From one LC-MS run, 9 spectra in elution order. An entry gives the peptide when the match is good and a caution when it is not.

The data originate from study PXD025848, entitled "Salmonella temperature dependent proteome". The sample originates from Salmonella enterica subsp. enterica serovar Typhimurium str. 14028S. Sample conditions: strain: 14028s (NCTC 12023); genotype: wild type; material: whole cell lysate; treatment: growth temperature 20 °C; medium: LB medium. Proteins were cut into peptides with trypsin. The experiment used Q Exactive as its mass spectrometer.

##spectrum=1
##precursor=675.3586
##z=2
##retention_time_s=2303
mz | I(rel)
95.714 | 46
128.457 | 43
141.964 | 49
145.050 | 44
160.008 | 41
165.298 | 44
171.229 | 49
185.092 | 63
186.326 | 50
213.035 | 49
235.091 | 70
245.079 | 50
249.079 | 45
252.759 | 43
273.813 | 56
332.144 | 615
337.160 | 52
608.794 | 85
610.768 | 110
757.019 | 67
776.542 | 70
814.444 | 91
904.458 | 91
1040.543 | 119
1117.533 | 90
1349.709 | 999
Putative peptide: LLRTSENPEYK (confidence 60%)
Peak annotations: b7 814.444 | b9 1040.543 | precursor 1349.709

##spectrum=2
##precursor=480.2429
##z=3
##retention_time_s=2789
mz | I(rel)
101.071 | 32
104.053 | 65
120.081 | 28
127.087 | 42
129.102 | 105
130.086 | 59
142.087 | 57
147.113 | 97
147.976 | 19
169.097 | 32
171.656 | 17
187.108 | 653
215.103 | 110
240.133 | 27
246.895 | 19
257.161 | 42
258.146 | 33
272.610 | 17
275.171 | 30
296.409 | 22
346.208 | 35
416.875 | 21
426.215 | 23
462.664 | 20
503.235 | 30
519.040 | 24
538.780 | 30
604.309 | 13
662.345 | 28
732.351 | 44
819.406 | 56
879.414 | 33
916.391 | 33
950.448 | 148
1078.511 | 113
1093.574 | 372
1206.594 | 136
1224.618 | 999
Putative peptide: DVMSQRQTFAQK (confidence 99%)
Peak annotations: y1 147.113 | y2 275.171 | y3 346.208 | y9 1093.574 | y10 1224.618 | y11++ 662.345 | b2 215.103 | y1-H2O 129.102 | y1-NH3 130.086 | y2-H2O 257.161 | y2-NH3 258.146 | y9-NH3++ 538.780 | y10-H2O 1206.594 | a2 187.108 | int MSQR 503.235 | immonium Q 101.071 | immonium M 104.053 | immonium F 120.081

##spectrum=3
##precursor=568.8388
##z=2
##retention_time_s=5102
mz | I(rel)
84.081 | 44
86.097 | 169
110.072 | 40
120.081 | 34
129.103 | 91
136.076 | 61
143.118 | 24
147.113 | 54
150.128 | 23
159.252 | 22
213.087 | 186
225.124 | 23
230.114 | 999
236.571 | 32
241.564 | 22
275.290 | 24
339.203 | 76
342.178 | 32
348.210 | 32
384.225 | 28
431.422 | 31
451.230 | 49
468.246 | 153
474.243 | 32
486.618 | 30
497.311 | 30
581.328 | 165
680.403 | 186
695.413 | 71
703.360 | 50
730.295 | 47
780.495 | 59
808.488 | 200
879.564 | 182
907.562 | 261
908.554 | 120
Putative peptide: AASVKGLLYSK (confidence 90%)
Peak annotations: y1 147.113 | y6 680.403 | y7 808.488 | y8 907.562 | b3 230.114 | y1-H2O 129.103 | immonium K-NH3 84.081 | immonium L/I 86.097 | immonium Y 136.076

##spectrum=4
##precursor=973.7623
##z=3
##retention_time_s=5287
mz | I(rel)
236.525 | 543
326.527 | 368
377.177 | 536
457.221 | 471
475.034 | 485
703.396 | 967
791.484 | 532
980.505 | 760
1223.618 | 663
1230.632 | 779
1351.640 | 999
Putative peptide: GQSSQPC[Carbamidomethyl]IQC[Carbamidomethyl]C[Carbamidomethyl]VYQDQNYSEGAVIK (confidence 60%)
Peak annotations: y7 703.396 | y9 980.505 | y12 1351.640

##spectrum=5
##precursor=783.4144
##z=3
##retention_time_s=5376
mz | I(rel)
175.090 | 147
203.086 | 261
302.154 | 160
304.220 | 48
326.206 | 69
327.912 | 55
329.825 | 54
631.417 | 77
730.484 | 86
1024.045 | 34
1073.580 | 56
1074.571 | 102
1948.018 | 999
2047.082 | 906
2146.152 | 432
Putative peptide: AMVVDQFRDQEGEIVTGVVKK (confidence 90%)
Peak annotations: y6 631.417 | y7 730.484 | y17 1948.018 | y18 2047.082 | y18++ 1024.045 | y19 2146.152 | y19++ 1073.580 | b2 203.086 | b3 302.154 | a2 175.090

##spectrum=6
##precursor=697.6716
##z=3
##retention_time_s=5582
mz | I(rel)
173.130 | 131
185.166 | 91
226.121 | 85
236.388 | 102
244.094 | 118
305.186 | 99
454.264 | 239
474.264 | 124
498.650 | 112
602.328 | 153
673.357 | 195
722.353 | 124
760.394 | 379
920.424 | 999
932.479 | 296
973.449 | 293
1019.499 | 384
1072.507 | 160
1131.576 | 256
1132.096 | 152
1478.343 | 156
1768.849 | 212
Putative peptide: LTQQC[Carbamidomethyl]GLDGVVC[Carbamidomethyl]SAQEAVR (confidence 90%)
Peak annotations: y4 474.264 | y5 602.328 | y6 673.357 | y7 760.394 | y8 920.424 | y9 1019.499 | b9 973.449 | b10 1072.507 | y14-NH3++ 722.353

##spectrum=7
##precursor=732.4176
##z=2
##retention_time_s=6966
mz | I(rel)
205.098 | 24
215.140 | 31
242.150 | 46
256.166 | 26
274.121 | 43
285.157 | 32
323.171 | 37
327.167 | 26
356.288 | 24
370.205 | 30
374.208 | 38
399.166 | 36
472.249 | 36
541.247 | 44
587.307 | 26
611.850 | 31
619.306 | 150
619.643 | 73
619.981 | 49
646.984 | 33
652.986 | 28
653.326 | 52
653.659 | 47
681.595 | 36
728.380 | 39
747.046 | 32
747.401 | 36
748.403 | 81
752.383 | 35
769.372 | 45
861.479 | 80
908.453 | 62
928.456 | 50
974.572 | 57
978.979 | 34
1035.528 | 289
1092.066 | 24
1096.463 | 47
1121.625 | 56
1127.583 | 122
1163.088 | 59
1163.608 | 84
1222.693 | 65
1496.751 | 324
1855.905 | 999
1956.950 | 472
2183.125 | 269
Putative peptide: AGLTFLIDMIKNK (confidence 90%)
Peak annotations: y6 748.403 | y7 861.479 | y8 974.572 | y9 1121.625 | y10 1222.693 | y10++ 611.850 | b3 242.150 | b5-H2O 472.249
Probably co-isolated: ALQGVMAALLTPFDHQQQLDSESLRR (4+), giving y12 1496.751 | y15 1855.905 | y16 1956.950 | y18 2183.125

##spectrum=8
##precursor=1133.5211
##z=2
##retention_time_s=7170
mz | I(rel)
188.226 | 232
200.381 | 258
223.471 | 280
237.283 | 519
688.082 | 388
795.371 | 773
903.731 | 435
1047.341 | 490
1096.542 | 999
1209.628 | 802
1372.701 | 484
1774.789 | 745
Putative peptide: ASEGFGEDTYLTSIMGETMVK (confidence 90%)
Peak annotations: y7 795.371 | y10 1096.542 | y11 1209.628 | y12 1372.701 | y16 1774.789

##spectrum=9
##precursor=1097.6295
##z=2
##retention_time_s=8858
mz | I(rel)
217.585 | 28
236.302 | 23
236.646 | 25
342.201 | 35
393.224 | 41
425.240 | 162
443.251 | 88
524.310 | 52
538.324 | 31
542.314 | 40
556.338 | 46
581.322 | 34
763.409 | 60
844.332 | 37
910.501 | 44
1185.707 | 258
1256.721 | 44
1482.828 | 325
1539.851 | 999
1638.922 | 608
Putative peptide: IDLTIVGPEAPLVIGVVDAFR (confidence 90%)
Peak annotations: y3 393.224 | y7 763.409 | y11 1185.707 | y12 1256.721 | y14 1482.828 | y15 1539.851 | y16 1638.922 | b3 342.201 | b4 443.251 | b5 556.338 | b4-H2O 425.240 | b5-H2O 538.324